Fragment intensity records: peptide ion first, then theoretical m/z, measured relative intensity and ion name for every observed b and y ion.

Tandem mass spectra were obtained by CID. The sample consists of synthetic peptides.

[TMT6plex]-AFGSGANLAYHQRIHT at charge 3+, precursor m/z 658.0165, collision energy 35
m/z = 257.124, rel_int = 8, assignment = y2
m/z = 263.658, rel_int = 11, assignment = y4(2+)
m/z = 301.207, rel_int = 5, assignment = b1
m/z = 396.217, rel_int = 11, assignment = y6(2+)
m/z = 448.276, rel_int = 5, assignment = b2
m/z = 477.749, rel_int = 16, assignment = y7(2+)
m/z = 505.297, rel_int = 8, assignment = b3
m/z = 513.267, rel_int = 16, assignment = y8(2+)
m/z = 526.310, rel_int = 21, assignment = y4
m/z = 569.809, rel_int = 13, assignment = y9(2+)
m/z = 592.329, rel_int = 16, assignment = b4
m/z = 626.831, rel_int = 100, assignment = y10(2+)
m/z = 649.351, rel_int = 71, assignment = b5
m/z = 690.860, rel_int = 5, assignment = y12(2+)
m/z = 720.388, rel_int = 11, assignment = b6
m/z = 723.870, rel_int = 16, assignment = b12(2+)
m/z = 734.376, rel_int = 3, assignment = y13(2+)
m/z = 762.887, rel_int = 8, assignment = y14(2+)
m/z = 791.427, rel_int = 26, assignment = y6
m/z = 801.921, rel_int = 34, assignment = b13(2+)
m/z = 834.431, rel_int = 29, assignment = b7
m/z = 836.421, rel_int = 13, assignment = y15(2+)
m/z = 858.463, rel_int = 71, assignment = b14(2+)
m/z = 947.515, rel_int = 8, assignment = b8
m/z = 954.490, rel_int = 18, assignment = y7
m/z = 1018.552, rel_int = 13, assignment = b9
m/z = 1025.528, rel_int = 8, assignment = y8
m/z = 1181.615, rel_int = 5, assignment = b10

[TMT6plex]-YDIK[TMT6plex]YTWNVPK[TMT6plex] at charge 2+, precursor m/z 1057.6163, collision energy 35
m/z = 376.276, rel_int = 23, assignment = y1
m/z = 393.234, rel_int = 4, assignment = b1
m/z = 473.328, rel_int = 100, assignment = y2
m/z = 508.260, rel_int = 36, assignment = b2
m/z = 568.819, rel_int = 2, assignment = y7(2+)
m/z = 571.337, rel_int = 2, assignment = b5(2+)
m/z = 572.397, rel_int = 12, assignment = y3
m/z = 621.345, rel_int = 9, assignment = b3
m/z = 621.860, rel_int = 4, assignment = b6(2+)
m/z = 686.440, rel_int = 10, assignment = y4
m/z = 714.900, rel_int = 6, assignment = b7(2+)
m/z = 747.448, rel_int = 6, assignment = y8(2+)
m/z = 771.922, rel_int = 56, assignment = b8(2+)
m/z = 803.990, rel_int = 92, assignment = y9(2+)
m/z = 821.456, rel_int = 37, assignment = b9(2+)
m/z = 861.503, rel_int = 28, assignment = y10(2+)
m/z = 869.982, rel_int = 34, assignment = b10(2+)
m/z = 872.519, rel_int = 30, assignment = y5
m/z = 973.567, rel_int = 32, assignment = y6
m/z = 978.602, rel_int = 71, assignment = b4
m/z = 1136.630, rel_int = 15, assignment = y7
m/z = 1141.666, rel_int = 25, assignment = b5
m/z = 1242.714, rel_int = 7, assignment = b6
m/z = 1428.793, rel_int = 14, assignment = b7
m/z = 1493.888, rel_int = 14, assignment = y8
m/z = 1542.836, rel_int = 30, assignment = b8
m/z = 1606.972, rel_int = 9, assignment = y9
m/z = 1641.904, rel_int = 83, assignment = b9
m/z = 1721.999, rel_int = 3, assignment = y10
m/z = 1738.957, rel_int = 4, assignment = b10

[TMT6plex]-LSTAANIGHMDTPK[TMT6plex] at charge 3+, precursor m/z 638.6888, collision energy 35
m/z = 343.254, rel_int = 3, assignment = b1
m/z = 376.276, rel_int = 23, assignment = y1
m/z = 430.286, rel_int = 2, assignment = b2
m/z = 473.328, rel_int = 76, assignment = y2
m/z = 507.766, rel_int = 11, assignment = y7(2+)
m/z = 531.334, rel_int = 3, assignment = b3
m/z = 547.811, rel_int = 100, assignment = b9(2+)
m/z = 564.308, rel_int = 6, assignment = y8(2+)
m/z = 574.376, rel_int = 51, assignment = y3
m/z = 602.371, rel_int = 9, assignment = b4
m/z = 613.332, rel_int = 44, assignment = b10(2+)
m/z = 621.329, rel_int = 3, assignment = y9(2+)
m/z = 656.848, rel_int = 1, assignment = y10(2+)
m/z = 670.845, rel_int = 81, assignment = b11(2+)
m/z = 673.408, rel_int = 11, assignment = b5
m/z = 689.403, rel_int = 58, assignment = y4
m/z = 692.366, rel_int = 3, assignment = y11(2+)
m/z = 721.369, rel_int = 26, assignment = b12(2+)
m/z = 742.890, rel_int = 2, assignment = y12(2+)
m/z = 769.895, rel_int = 3, assignment = b13(2+)
m/z = 786.406, rel_int = 7, assignment = y13(2+)
m/z = 787.451, rel_int = 37, assignment = b6
m/z = 820.444, rel_int = 50, assignment = y5
m/z = 900.535, rel_int = 28, assignment = b7
m/z = 957.503, rel_int = 61, assignment = y6
m/z = 1014.524, rel_int = 8, assignment = y7
m/z = 1094.616, rel_int = 1, assignment = b9

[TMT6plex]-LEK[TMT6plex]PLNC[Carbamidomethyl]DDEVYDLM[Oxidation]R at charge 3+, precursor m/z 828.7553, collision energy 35
m/z = 415.281, rel_int = 14, assignment = b3(2+)
m/z = 435.238, rel_int = 14, assignment = y3
m/z = 472.297, rel_int = 7, assignment = b2
m/z = 577.371, rel_int = 7, assignment = b6(2+)
m/z = 714.900, rel_int = 50, assignment = b8(2+)
m/z = 772.413, rel_int = 43, assignment = b9(2+)
m/z = 812.397, rel_int = 7, assignment = y6
m/z = 836.934, rel_int = 14, assignment = b10(2+)
m/z = 886.469, rel_int = 14, assignment = b11(2+)
m/z = 941.440, rel_int = 14, assignment = y7
m/z = 1025.514, rel_int = 100, assignment = b13(2+)
m/z = 1056.467, rel_int = 7, assignment = y8
m/z = 1082.056, rel_int = 7, assignment = b14(2+)
m/z = 1155.573, rel_int = 7, assignment = b15(2+)

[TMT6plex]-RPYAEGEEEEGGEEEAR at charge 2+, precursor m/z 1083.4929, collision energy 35
m/z = 375.199, rel_int = 25, assignment = y3
m/z = 386.271, rel_int = 33, assignment = b1
m/z = 504.241, rel_int = 19, assignment = y4
m/z = 632.252, rel_int = 4, assignment = y11(2+)
m/z = 633.284, rel_int = 12, assignment = y5
m/z = 646.387, rel_int = 4, assignment = b3
m/z = 690.305, rel_int = 7, assignment = y6
m/z = 717.424, rel_int = 10, assignment = b4
m/z = 738.844, rel_int = 10, assignment = b11(2+)
m/z = 747.327, rel_int = 67, assignment = y7
m/z = 760.803, rel_int = 4, assignment = y14(2+)
m/z = 831.876, rel_int = 4, assignment = b13(2+)
m/z = 846.467, rel_int = 46, assignment = b5
m/z = 876.369, rel_int = 49, assignment = y8
m/z = 896.397, rel_int = 18, assignment = b14(2+)
m/z = 903.489, rel_int = 25, assignment = b6
m/z = 960.918, rel_int = 33, assignment = b15(2+)
m/z = 996.437, rel_int = 27, assignment = b16(2+)
m/z = 1005.412, rel_int = 64, assignment = y9
m/z = 1032.531, rel_int = 63, assignment = b7
m/z = 1134.455, rel_int = 49, assignment = y10
m/z = 1161.574, rel_int = 45, assignment = b8
m/z = 1263.497, rel_int = 7, assignment = y11
m/z = 1290.616, rel_int = 49, assignment = b9
m/z = 1320.519, rel_int = 93, assignment = y12
m/z = 1419.659, rel_int = 58, assignment = b10
m/z = 1449.561, rel_int = 16, assignment = y13
m/z = 1476.680, rel_int = 7, assignment = b11
m/z = 1520.598, rel_int = 13, assignment = y14
m/z = 1533.702, rel_int = 7, assignment = b12
m/z = 1662.745, rel_int = 36, assignment = b13
m/z = 1780.714, rel_int = 100, assignment = y16
m/z = 1791.787, rel_int = 18, assignment = b14
m/z = 1920.830, rel_int = 60, assignment = b15
m/z = 1991.867, rel_int = 31, assignment = b16

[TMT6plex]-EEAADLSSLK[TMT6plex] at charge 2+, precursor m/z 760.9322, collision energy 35
m/z = 359.213, rel_int = 12, assignment = b1
m/z = 376.276, rel_int = 21, assignment = y1
m/z = 488.255, rel_int = 21, assignment = b2
m/z = 489.360, rel_int = 9, assignment = y2
m/z = 559.292, rel_int = 15, assignment = b3
m/z = 576.392, rel_int = 13, assignment = y3
m/z = 630.330, rel_int = 14, assignment = b4
m/z = 663.424, rel_int = 22, assignment = y4
m/z = 745.357, rel_int = 100, assignment = b5
m/z = 776.508, rel_int = 71, assignment = y5
m/z = 858.441, rel_int = 17, assignment = b6
m/z = 891.535, rel_int = 20, assignment = y6
m/z = 945.473, rel_int = 12, assignment = b7
m/z = 962.572, rel_int = 16, assignment = y7
m/z = 1032.505, rel_int = 7, assignment = b8
m/z = 1033.609, rel_int = 22, assignment = y8
m/z = 1145.589, rel_int = 7, assignment = b9
m/z = 1162.652, rel_int = 19, assignment = y9

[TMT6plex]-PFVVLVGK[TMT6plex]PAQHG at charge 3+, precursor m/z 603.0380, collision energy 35
m/z = 213.098, rel_int = 6, assignment = y2
m/z = 341.157, rel_int = 1, assignment = y3
m/z = 412.194, rel_int = 1, assignment = y4
m/z = 433.756, rel_int = 3, assignment = y6(2+)
m/z = 462.267, rel_int = 8, assignment = y7(2+)
m/z = 474.291, rel_int = 3, assignment = b2
m/z = 509.247, rel_int = 22, assignment = y5
m/z = 511.801, rel_int = 7, assignment = y8(2+)
m/z = 568.343, rel_int = 5, assignment = y9(2+)
m/z = 573.360, rel_int = 8, assignment = b3
m/z = 617.877, rel_int = 1, assignment = y10(2+)
m/z = 649.934, rel_int = 100, assignment = b8(2+)
m/z = 672.428, rel_int = 14, assignment = b4
m/z = 698.460, rel_int = 1, assignment = b9(2+)
m/z = 733.979, rel_int = 18, assignment = b10(2+)
m/z = 740.945, rel_int = 1, assignment = y12(2+)
m/z = 785.512, rel_int = 13, assignment = b5
m/z = 798.008, rel_int = 68, assignment = b11(2+)
m/z = 866.505, rel_int = 2, assignment = y6
m/z = 884.581, rel_int = 6, assignment = b6
m/z = 923.526, rel_int = 10, assignment = y7
m/z = 941.602, rel_int = 2, assignment = b7
m/z = 1022.594, rel_int = 3, assignment = y8

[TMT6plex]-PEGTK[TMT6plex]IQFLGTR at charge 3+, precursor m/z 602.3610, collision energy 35
m/z = 175.119, rel_int = 6, assignment = y1
m/z = 333.188, rel_int = 5, assignment = y3
m/z = 446.272, rel_int = 8, assignment = y4
m/z = 456.266, rel_int = 35, assignment = b2
m/z = 486.300, rel_int = 31, assignment = b5(2+)
m/z = 513.287, rel_int = 5, assignment = b3
m/z = 542.842, rel_int = 22, assignment = b6(2+)
m/z = 606.871, rel_int = 31, assignment = b7(2+)
m/z = 614.335, rel_int = 5, assignment = b4
m/z = 646.898, rel_int = 6, assignment = y9(2+)
m/z = 675.409, rel_int = 98, assignment = y10(2+)
m/z = 680.405, rel_int = 83, assignment = b8(2+)
m/z = 721.399, rel_int = 15, assignment = y6
m/z = 736.948, rel_int = 68, assignment = b9(2+)
m/z = 739.930, rel_int = 11, assignment = y11(2+)
m/z = 765.458, rel_int = 51, assignment = b10(2+)
m/z = 815.982, rel_int = 100, assignment = b11(2+)
m/z = 834.483, rel_int = 12, assignment = y7

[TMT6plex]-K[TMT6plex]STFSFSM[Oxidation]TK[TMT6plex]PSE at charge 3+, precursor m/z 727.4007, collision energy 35
m/z = 332.145, rel_int = 29, assignment = y3
m/z = 505.308, rel_int = 29, assignment = b5(2+)
m/z = 578.842, rel_int = 57, assignment = b6(2+)
m/z = 586.297, rel_int = 14, assignment = y8(2+)
m/z = 587.428, rel_int = 14, assignment = b1
m/z = 622.358, rel_int = 57, assignment = b7(2+)
m/z = 689.403, rel_int = 29, assignment = y4
m/z = 695.876, rel_int = 29, assignment = b8(2+)
m/z = 746.400, rel_int = 14, assignment = b9(2+)
m/z = 790.451, rel_int = 29, assignment = y5
m/z = 925.028, rel_int = 100, assignment = b10(2+)

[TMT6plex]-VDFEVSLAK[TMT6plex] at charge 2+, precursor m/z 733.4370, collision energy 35
m/z = 329.239, rel_int = 11, assignment = b1
m/z = 376.276, rel_int = 33, assignment = y1
m/z = 444.266, rel_int = 67, assignment = b2
m/z = 447.313, rel_int = 28, assignment = y2
m/z = 560.397, rel_int = 18, assignment = y3
m/z = 591.334, rel_int = 18, assignment = b3
m/z = 647.429, rel_int = 72, assignment = y4
m/z = 720.377, rel_int = 62, assignment = b4
m/z = 746.497, rel_int = 22, assignment = y5
m/z = 819.445, rel_int = 31, assignment = b5
m/z = 875.540, rel_int = 17, assignment = y6
m/z = 906.477, rel_int = 21, assignment = b6
m/z = 1019.561, rel_int = 26, assignment = b7
m/z = 1022.608, rel_int = 100, assignment = y7
m/z = 1090.598, rel_int = 45, assignment = b8
m/z = 1137.635, rel_int = 35, assignment = y8